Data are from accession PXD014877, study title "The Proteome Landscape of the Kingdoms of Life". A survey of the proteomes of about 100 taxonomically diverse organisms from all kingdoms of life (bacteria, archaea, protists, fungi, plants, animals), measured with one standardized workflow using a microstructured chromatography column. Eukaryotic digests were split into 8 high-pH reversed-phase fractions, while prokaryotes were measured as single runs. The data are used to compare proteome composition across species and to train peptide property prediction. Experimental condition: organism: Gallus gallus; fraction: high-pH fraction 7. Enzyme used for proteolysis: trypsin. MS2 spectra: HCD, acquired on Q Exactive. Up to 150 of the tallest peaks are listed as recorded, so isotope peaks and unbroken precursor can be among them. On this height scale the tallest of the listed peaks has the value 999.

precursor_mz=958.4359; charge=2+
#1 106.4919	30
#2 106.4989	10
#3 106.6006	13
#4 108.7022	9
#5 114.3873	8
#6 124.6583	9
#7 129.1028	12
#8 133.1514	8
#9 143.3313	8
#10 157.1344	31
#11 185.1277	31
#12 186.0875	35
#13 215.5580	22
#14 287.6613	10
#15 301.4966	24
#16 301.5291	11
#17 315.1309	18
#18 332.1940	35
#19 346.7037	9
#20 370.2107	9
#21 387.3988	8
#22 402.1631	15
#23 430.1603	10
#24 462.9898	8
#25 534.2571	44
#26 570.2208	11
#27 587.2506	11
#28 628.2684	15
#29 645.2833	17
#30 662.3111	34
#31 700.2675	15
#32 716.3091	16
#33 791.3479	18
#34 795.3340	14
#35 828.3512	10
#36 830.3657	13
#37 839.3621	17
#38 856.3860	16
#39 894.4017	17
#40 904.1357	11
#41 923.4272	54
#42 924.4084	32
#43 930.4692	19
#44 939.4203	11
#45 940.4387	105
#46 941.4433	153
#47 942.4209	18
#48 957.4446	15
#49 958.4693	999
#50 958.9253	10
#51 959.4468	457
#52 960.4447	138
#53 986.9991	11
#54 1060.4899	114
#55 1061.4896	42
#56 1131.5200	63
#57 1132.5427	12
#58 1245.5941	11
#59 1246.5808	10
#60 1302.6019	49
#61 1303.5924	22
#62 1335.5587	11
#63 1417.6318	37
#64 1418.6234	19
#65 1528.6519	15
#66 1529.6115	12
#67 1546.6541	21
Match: ALGQEDGNATPAEQSDGQK [near certain]
PTMs: none; Precursor error: +0.9 ppm; Backbone bonds with an ion: 11 of 18; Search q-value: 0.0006; Observed mass: 1914.857 Da
Marked peaks: 129.1028 y1-18, 157.1344 a2, 185.1277 b2, 186.0875 int. GQ, 315.1309 int. GQE, 332.1940 y3, 370.2107 b4, 430.1603 int. GQED, 534.2571 y5, 645.2833 y6-17, 662.3111 y6, 791.3479 y7, 839.3621 b9-17, 856.3860 b9, 939.4203 b10-18, 941.4433 y9-18, 942.4209 y9-17, 1060.4899 y10, 1061.4896 y10 isotope, 1131.5200 y11, 1245.5941 y12, 1302.6019 y13, 1417.6318 y14, 1418.6234 y14 isotope, 1528.6519 y15-18, 1529.6115 y15-17, 1546.6541 y15